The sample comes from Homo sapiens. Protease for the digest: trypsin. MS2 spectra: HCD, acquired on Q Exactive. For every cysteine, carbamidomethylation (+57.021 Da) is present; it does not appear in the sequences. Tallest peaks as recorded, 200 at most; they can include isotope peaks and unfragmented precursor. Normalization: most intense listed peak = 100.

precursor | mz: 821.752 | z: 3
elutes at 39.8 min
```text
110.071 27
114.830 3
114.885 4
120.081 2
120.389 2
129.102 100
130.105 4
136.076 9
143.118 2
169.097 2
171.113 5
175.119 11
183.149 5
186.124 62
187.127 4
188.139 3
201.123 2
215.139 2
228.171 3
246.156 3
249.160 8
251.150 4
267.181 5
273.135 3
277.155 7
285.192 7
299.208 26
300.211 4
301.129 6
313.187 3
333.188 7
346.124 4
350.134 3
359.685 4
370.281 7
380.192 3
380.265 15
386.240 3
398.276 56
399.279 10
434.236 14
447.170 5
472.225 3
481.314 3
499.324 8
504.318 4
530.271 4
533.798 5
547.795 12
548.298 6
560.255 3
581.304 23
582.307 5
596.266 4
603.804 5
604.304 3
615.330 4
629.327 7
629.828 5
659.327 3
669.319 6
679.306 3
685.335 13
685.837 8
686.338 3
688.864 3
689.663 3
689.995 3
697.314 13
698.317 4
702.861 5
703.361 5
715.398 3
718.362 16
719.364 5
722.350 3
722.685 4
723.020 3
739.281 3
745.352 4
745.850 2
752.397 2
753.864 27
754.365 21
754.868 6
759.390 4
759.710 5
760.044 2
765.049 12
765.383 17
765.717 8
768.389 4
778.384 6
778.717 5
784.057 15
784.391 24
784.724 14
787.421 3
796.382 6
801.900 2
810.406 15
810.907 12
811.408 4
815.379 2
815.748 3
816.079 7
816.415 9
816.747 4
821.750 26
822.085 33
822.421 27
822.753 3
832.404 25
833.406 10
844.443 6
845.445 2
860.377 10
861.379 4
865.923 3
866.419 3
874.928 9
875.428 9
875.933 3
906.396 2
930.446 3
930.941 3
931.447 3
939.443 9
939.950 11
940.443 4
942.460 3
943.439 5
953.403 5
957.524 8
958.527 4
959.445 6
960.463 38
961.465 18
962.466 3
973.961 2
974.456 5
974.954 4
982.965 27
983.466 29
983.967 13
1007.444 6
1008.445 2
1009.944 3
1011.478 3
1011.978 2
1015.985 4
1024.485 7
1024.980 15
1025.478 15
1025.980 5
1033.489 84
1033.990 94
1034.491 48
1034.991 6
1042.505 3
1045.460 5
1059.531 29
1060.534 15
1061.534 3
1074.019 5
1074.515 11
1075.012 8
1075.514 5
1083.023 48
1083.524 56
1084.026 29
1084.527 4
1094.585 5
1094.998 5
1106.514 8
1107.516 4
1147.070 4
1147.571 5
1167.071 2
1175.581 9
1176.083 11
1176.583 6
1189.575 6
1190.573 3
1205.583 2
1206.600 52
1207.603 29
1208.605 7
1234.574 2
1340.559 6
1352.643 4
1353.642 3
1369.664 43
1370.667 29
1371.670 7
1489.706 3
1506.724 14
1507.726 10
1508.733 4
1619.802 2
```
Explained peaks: 175.119 = y1, 246.156 = y2, 333.188 = y3, 434.236 = y4, 581.304 = y5, 718.362 = y6, 359.685 = y6++, 832.404 = y7, 960.463 = y8, 1059.531 = y9, 530.271 = y9++, 1206.600 = y10, 603.804 = y10++, 1369.664 = y11, 685.335 = y11++, 1506.724 = y12, 753.864 = y12++, 1619.802 = y13, 810.406 = y13++, 874.928 = y14++, 939.443 = y15++, 982.965 = y16++, 1033.489 = y17++, 1083.023 = y18++, 722.350 = y18+++, 1147.070 = y19++, 765.049 = y19+++, 1175.581 = y20++, 784.057 = y20+++, 171.113 = b2, 299.208 = b3, 398.276 = b4, 499.324 = b5, 715.398 = b7, 844.443 = b8, 957.524 = b9, 1094.585 = b10, 547.795 = b10++, 629.327 = b11++, 702.861 = b12++, 752.397 = b13++, 815.379 = y7-NH3, 942.460 = y8-H2O, 943.439 = y8-NH3, 472.225 = y8-NH3++, 1042.505 = y9-NH3, 1189.575 = y10-NH3, 1352.643 = y11-NH3, 1489.706 = y12-NH3, 745.352 = y12-NH3++, 801.900 = y13-NH3++, 865.923 = y14-H2O++, 930.446 = y15-H2O++, 973.961 = y16-H2O++, 974.456 = y16-NH3++, 1024.485 = y17-H2O++, 1024.980 = y17-NH3++, 1074.019 = y18-H2O++, 1074.515 = y18-NH3++, 1167.071 = y20-NH3++, 380.265 = b4-H2O, 481.314 = b5-H2O, 143.118 = a2, 370.281 = a4, 815.748 = prec-H2O+++, 816.079 = prec-NH3+++, 821.750 = prec+++, 186.124 = internal GK, 201.123 = internal VT, 228.171 = internal KV, 251.150 = internal LH, 273.135 = internal HY-CO, 285.192 = internal GKV, 301.129 = internal HY, 346.124 = internal SEE, 380.192 = internal ELH, 386.240 = internal GKVT, 447.170 = internal TSEE, 110.071 = imm H, 120.081 = imm F, 136.076 = imm Y, 187.127 = internal GK M+1, 300.211 = b3 M+1, 399.279 = b4 M+1, 548.298 = b10++ M+1, 582.307 = y5 M+1, 604.304 = y10++ M+1, 629.828 = b11++ M+1, 685.837 = y11++ M+1, 686.338 = y11++ M+2, 703.361 = b12++ M+1, 719.364 = y6 M+1, 722.685 = y18+++ M+1, 723.020 = y18+++ M+2, 745.850 = y12-NH3++ M+1, 754.365 = y12++ M+1, 754.868 = y12++ M+2, 765.383 = y19+++ M+1, 765.717 = y19+++ M+2, 784.391 = y20+++ M+1, 784.724 = y20+++ M+2, 810.907 = y13++ M+1, 811.408 = y13++ M+2, 816.415 = prec-NH3+++ M+1, 816.747 = prec-NH3+++ M+2, 822.085 = prec+++ M+1, 822.421 = prec+++ M+2, 822.753 = prec+++ M+3, 833.406 = y7 M+1, 845.445 = b8 M+1, 866.419 = y14-H2O++ M+1, 875.428 = y14++ M+1, 875.933 = y14++ M+2, 930.941 = y15-H2O++ M+1, 931.447 = y15-H2O++ M+2, 939.950 = y15++ M+1, 940.443 = y15++ M+2, 958.527 = b9 M+1, 961.465 = y8 M+1, 962.466 = y8 M+2, 974.954 = y16-NH3++ M+1, 983.466 = y16++ M+1, 983.967 = y16++ M+2, 1025.478 = y17-NH3++ M+1, 1025.980 = y17-NH3++ M+2, 1033.990 = y17++ M+1, 1034.491 = y17++ M+2, 1034.991 = y17++ M+3, 1060.534 = y9 M+1, 1061.534 = y9 M+2, 1075.012 = y18-NH3++ M+1, 1075.514 = y18-NH3++ M+2, 1083.524 = y18++ M+1, 1084.026 = y18++ M+2, 1084.527 = y18++ M+3, 1147.571 = y19++ M+1, 1176.083 = y20++ M+1, 1176.583 = y20++ M+2, 1190.573 = y10-NH3 M+1, 1207.603 = y10 M+1, 1208.605 = y10 M+2, 1353.642 = y11-NH3 M+1, 1370.667 = y11 M+1, 1371.670 = y11 M+2, 1507.726 = y12 M+1, 1508.733 = y12 M+2
What it could be:
#1 IGKVTSEELHYFVQNHFTSAR	99%
Mods: none
Elemental formula: C111H167N31O33
Calculated monoisotopic mass: 2462.2343 Da
Explained intensity: 84%
Bond coverage: 20 of 20
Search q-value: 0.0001
Source protein: Cytochrome b-c1 complex subunit 2, mitochondrial (UQCRC2, P22695)
Residues: 197-217
Species: Homo sapiens
Neutral mass: 2462.234 Da